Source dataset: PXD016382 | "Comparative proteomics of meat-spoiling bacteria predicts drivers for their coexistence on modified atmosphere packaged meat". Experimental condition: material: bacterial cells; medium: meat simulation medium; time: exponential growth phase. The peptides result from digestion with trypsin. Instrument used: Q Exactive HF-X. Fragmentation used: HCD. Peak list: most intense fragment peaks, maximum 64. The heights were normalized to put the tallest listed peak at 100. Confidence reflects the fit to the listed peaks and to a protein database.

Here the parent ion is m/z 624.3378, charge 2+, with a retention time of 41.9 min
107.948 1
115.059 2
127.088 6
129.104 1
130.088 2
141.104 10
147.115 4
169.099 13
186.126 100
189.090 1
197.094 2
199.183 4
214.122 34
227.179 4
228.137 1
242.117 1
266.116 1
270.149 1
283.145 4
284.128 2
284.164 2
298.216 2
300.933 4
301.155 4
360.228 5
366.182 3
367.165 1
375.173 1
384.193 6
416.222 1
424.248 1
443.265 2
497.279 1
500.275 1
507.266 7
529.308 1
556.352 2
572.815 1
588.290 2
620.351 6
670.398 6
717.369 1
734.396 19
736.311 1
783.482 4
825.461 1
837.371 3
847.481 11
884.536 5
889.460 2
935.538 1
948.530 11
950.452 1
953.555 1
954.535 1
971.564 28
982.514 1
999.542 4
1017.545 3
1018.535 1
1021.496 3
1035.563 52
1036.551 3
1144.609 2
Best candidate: LLALTTDDNSGK (probable)
Mass error: +16.5 ppm | Share of listed intensity explained: 30% | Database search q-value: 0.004 | Taxon: Carnobacterium maltaromaticum | Stretches of unproven order: T6-G11
Annotated peaks:
  129.104 y1-H2O
  130.088 y1-NH3
  147.115 y1
  186.126 y2-H2O
  199.183 a2
  227.179 b2
  298.216 b3
  736.311 y7
  837.371 y8
  950.452 y9
  1021.496 y10
Another precursor seems to contribute: NVSTINLM[+15.9949]NVK [z=2] - b2 214.122, b3 301.155, y3 360.228, y4 507.266, y5 620.351, y6 734.396, y7 847.481, b8 889.460, y8 948.530, y9 1035.563